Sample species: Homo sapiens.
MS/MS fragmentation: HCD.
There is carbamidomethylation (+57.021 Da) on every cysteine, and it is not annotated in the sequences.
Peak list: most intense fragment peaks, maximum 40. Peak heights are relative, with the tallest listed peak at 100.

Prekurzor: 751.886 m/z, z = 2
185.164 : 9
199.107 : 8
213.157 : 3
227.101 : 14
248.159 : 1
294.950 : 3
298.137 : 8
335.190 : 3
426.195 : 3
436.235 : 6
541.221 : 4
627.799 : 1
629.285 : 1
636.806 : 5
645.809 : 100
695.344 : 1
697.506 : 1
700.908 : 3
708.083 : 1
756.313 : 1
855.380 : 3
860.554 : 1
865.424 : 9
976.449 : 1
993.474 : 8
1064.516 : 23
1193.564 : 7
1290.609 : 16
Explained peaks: 185.164 a(2) | 199.107 int(PE-28) | 213.157 b(2) | 227.101 int(PE) | 248.159 y(2) | 298.137 int(PEA) | 335.190 y(3) | 426.195 int(PEAQ) | 436.235 y(4) | 541.221 int(PEAQD) | 636.806 y(12)-18^2 | 645.809 y(12)^2 | 695.344 y(13)^2 | 865.424 y(8) | 976.449 y(9)-17 | 993.474 y(9) | 1064.516 y(10) | 1193.564 y(11) | 1290.609 y(12)
Top candidate: LVPEAQDSQVTSTK
Match probability: 99%
Runners-up: none close
Modifications: none
Formula: C63H107N17O25
Share of listed intensity explained: 93%
Order not shown by the fragments: D7-V10, T13-K14